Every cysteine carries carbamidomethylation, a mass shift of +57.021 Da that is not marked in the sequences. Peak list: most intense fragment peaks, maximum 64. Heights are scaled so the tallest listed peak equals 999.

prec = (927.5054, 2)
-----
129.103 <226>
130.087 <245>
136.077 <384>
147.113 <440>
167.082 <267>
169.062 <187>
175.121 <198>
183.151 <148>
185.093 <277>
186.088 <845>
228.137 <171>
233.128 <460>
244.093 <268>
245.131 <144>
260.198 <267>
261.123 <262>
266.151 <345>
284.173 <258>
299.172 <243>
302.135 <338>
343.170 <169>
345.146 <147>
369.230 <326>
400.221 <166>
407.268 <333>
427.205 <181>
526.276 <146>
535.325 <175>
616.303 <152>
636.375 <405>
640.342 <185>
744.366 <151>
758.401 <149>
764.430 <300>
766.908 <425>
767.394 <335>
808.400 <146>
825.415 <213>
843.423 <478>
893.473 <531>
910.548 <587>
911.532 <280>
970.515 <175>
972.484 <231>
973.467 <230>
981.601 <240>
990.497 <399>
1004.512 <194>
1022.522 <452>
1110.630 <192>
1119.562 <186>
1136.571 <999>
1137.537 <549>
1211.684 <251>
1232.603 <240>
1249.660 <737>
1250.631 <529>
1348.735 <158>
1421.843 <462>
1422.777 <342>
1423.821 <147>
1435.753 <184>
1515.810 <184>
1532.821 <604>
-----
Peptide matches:
1. VDSMPLTEAPAFILPPR	0.90
PTMs: none
Chemical formula: C85H136N20O24S
Bonds covered: 8 of 16
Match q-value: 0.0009
From protein: Myosin light chain kinase, smooth muscle (MYLK, Q15746)
Protein's organism: Homo sapiens
Residues whose order the peaks leave open: V1-S3, P5-L6, P10-L14
Identified fragments: 175.12 y1+; 302.14 b3+; 369.23 y3+; 744.37 b7+; 910.55 y8+; 981.60 y9+; 1110.63 y10+; 1211.68 y11+; 1421.84 y13+
Further peaks fit a co-eluting peptide: GQLTTDQVFPYPSVLNEEQTQFLK (3+), giving 147.11 y1+; 186.09 b2+; 260.20 y2+; 299.17 b3+; 400.22 b4+; 407.27 y3+; 535.33 y4+; 636.38 y5+; 843.42 b8+; 990.50 b9+; 1022.52 y8+; 1136.57 y9+; 1249.66 y10+; 1435.75 y12+

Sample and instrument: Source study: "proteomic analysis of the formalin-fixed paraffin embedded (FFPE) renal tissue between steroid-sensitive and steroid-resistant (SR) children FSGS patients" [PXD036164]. Biological source: Homo sapiens. Sample conditions: material: kidney biopsy, formalin-fixed paraffin-embedded; clinical group: focal segmental glomerulosclerosis (children). Digestion enzyme: trypsin. Setup: Q Exactive HF, HCD.